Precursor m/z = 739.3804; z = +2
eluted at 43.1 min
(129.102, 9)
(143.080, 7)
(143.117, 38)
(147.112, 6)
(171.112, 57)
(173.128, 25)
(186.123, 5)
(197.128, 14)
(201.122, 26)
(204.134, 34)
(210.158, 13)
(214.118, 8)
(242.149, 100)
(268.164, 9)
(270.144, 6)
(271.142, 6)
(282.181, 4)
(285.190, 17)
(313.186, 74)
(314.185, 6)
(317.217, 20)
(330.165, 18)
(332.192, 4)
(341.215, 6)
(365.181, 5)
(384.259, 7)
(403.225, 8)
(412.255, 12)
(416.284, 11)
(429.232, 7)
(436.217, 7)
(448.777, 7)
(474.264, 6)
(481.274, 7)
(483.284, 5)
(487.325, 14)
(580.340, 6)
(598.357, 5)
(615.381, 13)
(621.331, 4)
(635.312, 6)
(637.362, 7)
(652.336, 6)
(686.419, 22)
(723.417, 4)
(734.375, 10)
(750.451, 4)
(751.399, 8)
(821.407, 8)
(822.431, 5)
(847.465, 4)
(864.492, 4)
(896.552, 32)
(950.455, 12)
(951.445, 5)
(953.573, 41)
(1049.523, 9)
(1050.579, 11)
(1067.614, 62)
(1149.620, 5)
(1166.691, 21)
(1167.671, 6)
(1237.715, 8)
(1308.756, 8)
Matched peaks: 129.102 -> y1-H2O+, 147.112 -> y1+, 173.128 -> a2+, 186.123 -> y2-H2O+, 201.122 -> b2+, 204.134 -> y2+, 330.165 -> b3+, 332.192 -> y3+, 403.225 -> y4+, 429.232 -> b4+, 474.264 -> y5+, 621.331 -> y6+, 821.407 -> y8+, 950.455 -> y9+, 1049.523 -> y10+
Leading candidate: SLEVVEAEFAAQGK
Certainty: 0.99
PTMs: none
Chemical formula: C65H104N16O23
Calculated mass: 1476.7460 Da
Bonds covered: 11 of 13
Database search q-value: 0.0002
Neutral mass: 1476.746 Da
Order taken from the database: S1-L2, A7-E8
Likely co-fragmented peptide: AVAAVNGPIAQAVLGK, charge 2, m/z 739.94; its peaks: 171.112 -> b2+, 242.149 -> b3+, 313.186 -> b4+, 317.217 -> y3+, 412.255 -> b5+, 416.284 -> y4+, 487.325 -> y5+, 615.381 -> y6+, 686.419 -> y7+, 864.492 -> b10+, 896.552 -> y9+, 953.573 -> y10+, 1067.614 -> y11+, 1237.715 -> y13+, 1308.756 -> y14+

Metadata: Proteolysis was carried out with trypsin. Instrument: Q Exactive HF.